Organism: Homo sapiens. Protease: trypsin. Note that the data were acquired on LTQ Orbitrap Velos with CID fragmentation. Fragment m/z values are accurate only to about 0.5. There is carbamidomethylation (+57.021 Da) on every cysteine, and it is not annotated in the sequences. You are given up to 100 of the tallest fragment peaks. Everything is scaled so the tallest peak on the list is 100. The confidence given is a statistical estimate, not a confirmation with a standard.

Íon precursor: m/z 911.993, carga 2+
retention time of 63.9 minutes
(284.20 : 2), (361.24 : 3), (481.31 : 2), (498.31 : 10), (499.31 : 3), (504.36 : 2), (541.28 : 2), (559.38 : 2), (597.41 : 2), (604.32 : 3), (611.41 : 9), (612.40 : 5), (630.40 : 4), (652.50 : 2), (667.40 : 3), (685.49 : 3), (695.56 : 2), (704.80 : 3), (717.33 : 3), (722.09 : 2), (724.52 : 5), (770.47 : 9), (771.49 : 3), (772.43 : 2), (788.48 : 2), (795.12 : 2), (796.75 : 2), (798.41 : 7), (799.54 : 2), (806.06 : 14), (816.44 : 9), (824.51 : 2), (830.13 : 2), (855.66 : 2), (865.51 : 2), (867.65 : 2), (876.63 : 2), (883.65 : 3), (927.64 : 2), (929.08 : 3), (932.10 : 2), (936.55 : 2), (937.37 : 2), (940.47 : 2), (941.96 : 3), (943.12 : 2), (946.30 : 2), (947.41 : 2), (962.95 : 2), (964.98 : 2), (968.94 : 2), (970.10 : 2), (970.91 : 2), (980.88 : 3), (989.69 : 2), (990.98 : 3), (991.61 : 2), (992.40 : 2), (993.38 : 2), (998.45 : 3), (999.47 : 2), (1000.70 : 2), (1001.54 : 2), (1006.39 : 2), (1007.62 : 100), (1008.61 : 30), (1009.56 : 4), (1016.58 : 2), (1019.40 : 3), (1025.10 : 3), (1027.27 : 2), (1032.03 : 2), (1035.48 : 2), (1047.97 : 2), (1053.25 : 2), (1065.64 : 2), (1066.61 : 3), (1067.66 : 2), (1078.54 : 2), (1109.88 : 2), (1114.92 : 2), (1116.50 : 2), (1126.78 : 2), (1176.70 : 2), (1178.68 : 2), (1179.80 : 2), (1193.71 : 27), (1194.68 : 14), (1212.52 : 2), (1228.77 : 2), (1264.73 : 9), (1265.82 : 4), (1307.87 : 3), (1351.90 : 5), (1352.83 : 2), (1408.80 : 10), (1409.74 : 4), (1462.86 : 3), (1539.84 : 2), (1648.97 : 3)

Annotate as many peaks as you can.
361.24: y3 +SVR
498.31: y4 +H
611.41: y5 +L
724.52: y6 +L
1007.62: y8 +PW
504.36: y8++
1193.71: y9 +W
1264.73: y10 +A
1351.90: y11 +S
1408.80: y12 +G
770.47: y13++ +M
806.06: y14++ +A
855.66: y15++ +V
630.40: b7
816.44: b8 +W
1462.86: b13
1648.97: b15 +SV
481.31: y4-NH3
1176.70: y9-NH3
798.41: b8-H2O
1307.87: b12-H2O
788.48: a8
499.31: y4 13C
799.54: b8-H2O 13C
1008.61: y8 13C
1265.82: y10 13C
1352.83: y11 13C
1409.74: y12 13C

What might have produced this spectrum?
  LVAMGSAWPWLLHSVR	very high, 99%

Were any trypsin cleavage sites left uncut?
None present.

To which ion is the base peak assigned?
The ion at m/z 1007.62 is y8, corresponding to the last 8 residues (PWLLHSVR), charge 1+.

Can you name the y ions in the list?
y3, y4, y5, y6, y8, y9, y10, y11, y12, y13, y14 and y15.

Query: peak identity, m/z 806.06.
Ion: y14++. m/z: 806.06. Corresponds to the last 14 residues (AMGSAWPWLLHSVR), charge 2+.